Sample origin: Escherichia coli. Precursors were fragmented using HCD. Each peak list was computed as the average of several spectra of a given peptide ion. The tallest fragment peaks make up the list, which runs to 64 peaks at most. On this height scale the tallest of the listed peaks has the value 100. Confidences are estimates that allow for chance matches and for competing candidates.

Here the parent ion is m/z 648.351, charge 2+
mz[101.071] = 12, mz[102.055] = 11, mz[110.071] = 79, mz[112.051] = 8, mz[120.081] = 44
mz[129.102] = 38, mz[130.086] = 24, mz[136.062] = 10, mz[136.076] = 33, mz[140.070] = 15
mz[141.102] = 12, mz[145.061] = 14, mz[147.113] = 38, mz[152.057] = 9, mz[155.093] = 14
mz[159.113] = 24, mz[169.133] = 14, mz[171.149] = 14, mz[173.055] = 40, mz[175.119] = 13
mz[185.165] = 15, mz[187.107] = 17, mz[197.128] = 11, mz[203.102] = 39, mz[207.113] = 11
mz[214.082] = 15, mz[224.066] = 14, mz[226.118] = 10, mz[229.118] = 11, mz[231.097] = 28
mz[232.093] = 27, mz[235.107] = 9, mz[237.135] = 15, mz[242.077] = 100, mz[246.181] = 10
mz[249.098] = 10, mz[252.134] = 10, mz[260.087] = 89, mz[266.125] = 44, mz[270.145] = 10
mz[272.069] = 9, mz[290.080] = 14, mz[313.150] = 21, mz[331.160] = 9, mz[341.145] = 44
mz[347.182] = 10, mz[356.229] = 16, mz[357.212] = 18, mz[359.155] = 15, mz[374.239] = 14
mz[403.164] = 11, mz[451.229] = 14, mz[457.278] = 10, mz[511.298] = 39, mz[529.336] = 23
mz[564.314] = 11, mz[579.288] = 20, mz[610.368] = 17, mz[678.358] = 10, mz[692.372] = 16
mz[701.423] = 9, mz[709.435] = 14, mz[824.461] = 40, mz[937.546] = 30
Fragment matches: y1 147.113 | y2 246.181 | y3 374.239 | y4 511.298 | y5 610.368 | y6 709.435 | y7 824.461 | y8 937.546 | b2 173.055 | b3 260.087 | b4 359.155 | y1-H2O 129.102 | y1-NH3 130.086 | y3-H2O 356.229 | y3-NH3 357.212 | b3-H2O 242.077 | b4-H2O 341.145 | a2 145.061 | a3 232.093 | a4 331.160 | int SV-CO 159.113 | int SV 187.107 | int ID 229.118 | int VH 237.135 | int HQ 266.125 | int DVVH 451.229 | immonium Q 101.071 | immonium H 110.071
Peptide call: DGSVIDVVHQVK (confident, 99%)
PTMs: none | Monoisotopic mass: 1294.6881 Da | Backbone bonds with an ion: 10 of 11 | Organism: Escherichia coli